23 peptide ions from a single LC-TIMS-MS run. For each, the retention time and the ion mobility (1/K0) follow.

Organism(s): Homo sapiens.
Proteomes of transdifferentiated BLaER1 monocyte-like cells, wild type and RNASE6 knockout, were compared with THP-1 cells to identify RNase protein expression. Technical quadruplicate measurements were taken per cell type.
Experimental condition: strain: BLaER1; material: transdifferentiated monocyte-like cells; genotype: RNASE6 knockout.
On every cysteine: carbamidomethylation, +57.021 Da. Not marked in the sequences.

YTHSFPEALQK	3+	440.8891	26.6	0.759
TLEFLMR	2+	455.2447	60.9	0.788
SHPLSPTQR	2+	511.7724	5.5	0.834
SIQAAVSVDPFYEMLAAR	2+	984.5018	87.9	1.154
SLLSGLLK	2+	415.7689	70.1	0.770
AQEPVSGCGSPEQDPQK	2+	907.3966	12.4	1.072
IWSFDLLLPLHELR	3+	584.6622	90.9	0.876
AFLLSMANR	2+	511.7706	58.1	0.838
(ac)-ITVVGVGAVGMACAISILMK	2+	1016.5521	95.5	1.341
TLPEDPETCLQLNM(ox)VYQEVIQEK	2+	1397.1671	88.4	1.384
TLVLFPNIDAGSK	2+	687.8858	75.6	0.950
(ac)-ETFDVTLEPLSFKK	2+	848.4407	80.3	1.103
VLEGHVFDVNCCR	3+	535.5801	38.6	0.790
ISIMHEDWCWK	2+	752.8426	65.0	1.006
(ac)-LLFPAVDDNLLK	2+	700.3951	91.1	0.972
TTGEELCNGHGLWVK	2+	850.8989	40.8	1.087
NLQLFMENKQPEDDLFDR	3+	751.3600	75.2	0.897
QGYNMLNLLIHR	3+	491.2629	75.5	0.777
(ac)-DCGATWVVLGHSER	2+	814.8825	57.9	1.075
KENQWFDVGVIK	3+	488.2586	62.5	0.755
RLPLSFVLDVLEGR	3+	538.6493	91.7	0.839
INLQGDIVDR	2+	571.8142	43.5	0.891
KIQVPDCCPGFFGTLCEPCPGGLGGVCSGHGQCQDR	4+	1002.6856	72.1	0.927